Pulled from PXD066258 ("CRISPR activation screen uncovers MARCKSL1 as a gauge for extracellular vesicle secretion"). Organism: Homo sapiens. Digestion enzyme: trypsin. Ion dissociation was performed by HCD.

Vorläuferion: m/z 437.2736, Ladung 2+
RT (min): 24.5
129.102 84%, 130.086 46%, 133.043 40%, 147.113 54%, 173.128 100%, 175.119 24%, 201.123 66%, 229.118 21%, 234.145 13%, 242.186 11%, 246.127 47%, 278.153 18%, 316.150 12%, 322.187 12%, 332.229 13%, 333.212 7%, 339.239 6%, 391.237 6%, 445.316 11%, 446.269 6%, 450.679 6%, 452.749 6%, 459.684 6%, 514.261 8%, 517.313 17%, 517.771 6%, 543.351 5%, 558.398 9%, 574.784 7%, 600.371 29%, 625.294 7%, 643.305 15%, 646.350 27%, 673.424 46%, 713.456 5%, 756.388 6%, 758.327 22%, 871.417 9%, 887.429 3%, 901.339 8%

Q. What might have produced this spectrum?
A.
1. SLDILKGK, probability 99%

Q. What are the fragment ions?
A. 129.102 is y(1)-H2O, 130.086 is y(1)-NH3, 147.113 is y(1), 173.128 is a(2), 201.123 is b(2), 229.118 is int LD, 242.186 is int LK, 316.150 is b(3), 332.229 is y(3), 445.316 is y(4), 558.398 is y(5), 673.424 is y(6)